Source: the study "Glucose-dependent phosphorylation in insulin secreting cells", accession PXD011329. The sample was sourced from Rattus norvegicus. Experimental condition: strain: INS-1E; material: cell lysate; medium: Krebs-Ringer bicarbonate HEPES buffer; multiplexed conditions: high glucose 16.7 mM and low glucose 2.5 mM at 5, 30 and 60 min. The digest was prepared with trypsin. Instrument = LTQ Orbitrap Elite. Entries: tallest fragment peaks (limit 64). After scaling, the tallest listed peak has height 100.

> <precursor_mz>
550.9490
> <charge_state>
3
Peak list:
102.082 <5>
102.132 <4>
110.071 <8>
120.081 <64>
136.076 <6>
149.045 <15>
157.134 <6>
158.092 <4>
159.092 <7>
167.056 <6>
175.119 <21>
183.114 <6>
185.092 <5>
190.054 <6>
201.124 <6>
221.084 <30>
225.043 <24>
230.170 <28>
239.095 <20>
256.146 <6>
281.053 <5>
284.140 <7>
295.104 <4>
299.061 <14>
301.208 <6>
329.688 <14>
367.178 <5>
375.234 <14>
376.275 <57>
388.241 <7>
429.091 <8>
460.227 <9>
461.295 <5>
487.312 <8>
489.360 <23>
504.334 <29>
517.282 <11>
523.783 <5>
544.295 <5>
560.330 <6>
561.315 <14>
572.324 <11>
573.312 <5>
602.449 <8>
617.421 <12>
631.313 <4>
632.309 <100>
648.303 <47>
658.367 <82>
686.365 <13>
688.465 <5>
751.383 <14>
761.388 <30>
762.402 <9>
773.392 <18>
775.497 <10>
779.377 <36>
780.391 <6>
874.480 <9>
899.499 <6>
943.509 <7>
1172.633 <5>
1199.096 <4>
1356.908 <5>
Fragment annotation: 632.309: b4; 658.367: y5; 120.081: immonium F; 779.377: b5; 230.170: intact tag; 175.119: y1; 773.392: y6; 329.688: y5++; 751.383: a5; 375.234: y3; 561.315: y4; 517.282: b3; 388.241: b2; 284.140: int PW; 159.092: immonium W; 201.124: int TV; 301.208: b1; 183.114: int TV-H2O; 256.146: int PW-CO; 158.092: y1-NH3
First choice: (+229.16)-ASEDFVDPWTVR
ID confidence: 0.99
Calculated mass: 1649.8252 Da
Precursor error: -0.0 ppm
Backbone bonds with an ion: 10 of 11
Precursor neutral mass: 1649.825 Da
Stretches of unproven order: T10-V11